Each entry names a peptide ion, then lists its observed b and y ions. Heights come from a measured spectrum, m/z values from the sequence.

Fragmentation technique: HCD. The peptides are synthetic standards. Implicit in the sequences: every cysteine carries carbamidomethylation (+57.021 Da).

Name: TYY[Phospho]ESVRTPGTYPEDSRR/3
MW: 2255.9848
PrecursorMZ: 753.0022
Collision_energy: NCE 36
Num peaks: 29
175.119 869 y1
209.630 829 y3^2+
265.118 460 b2
267.143 250 y4^2+
380.191 999 y6^2+
418.252 340 y3
461.723 290 y7^2+
490.200 30 b7^2+
508.148 280 b3
512.246 90 y8^2+
533.279 130 y4
589.283 390 y10^2+
637.191 70 b4
639.807 160 y11^2+
662.322 50 y5
668.284 30 b11^2+
717.858 90 y12^2+
759.374 460 y6
767.392 20 y13^2+
798.343 30 b13^2+
810.908 130 y14^2+
875.429 110 y15^2+
922.438 50 y7
979.392 200 b7
996.944 300 y16^2+
1041.944 30 b17^2+
1080.440 100 b8
1234.514 90 b10
1839.747 20 b15

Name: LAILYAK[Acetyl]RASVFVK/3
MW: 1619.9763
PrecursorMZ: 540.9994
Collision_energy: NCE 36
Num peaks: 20
147.113 619 y1
185.128 849 b2
246.181 400 y2
298.213 270 b3
393.250 230 y3
403.748 10 y7^2+
488.801 40 y8^2+
492.318 50 y4
524.319 200 y9^2+
579.350 40 y5
605.851 999 y10^2+
650.387 40 y6
662.393 959 y11^2+
718.935 480 y12^2+
754.453 300 y13^2+
806.488 50 y7
976.594 80 y8
1047.631 220 y9
1210.694 290 y10
1323.778 80 y11

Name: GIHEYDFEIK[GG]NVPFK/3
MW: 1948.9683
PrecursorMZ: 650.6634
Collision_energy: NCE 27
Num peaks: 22
147.113 280 y1
171.113 90 b2
294.181 190 y2
308.172 150 b3
391.234 999 y3
423.745 130 y6^2+
437.214 140 b4
480.287 370 y7^2+
490.302 160 y4
496.211 80 b8^2+
600.278 100 b5
604.345 380 y5
618.343 100 y9^2+
673.822 80 b10^2+
715.305 360 b6
780.378 240 b12^2+
846.483 629 y6
862.373 280 b7
890.439 110 y13^2+
959.567 270 y7
991.416 549 b8
1104.500 280 b9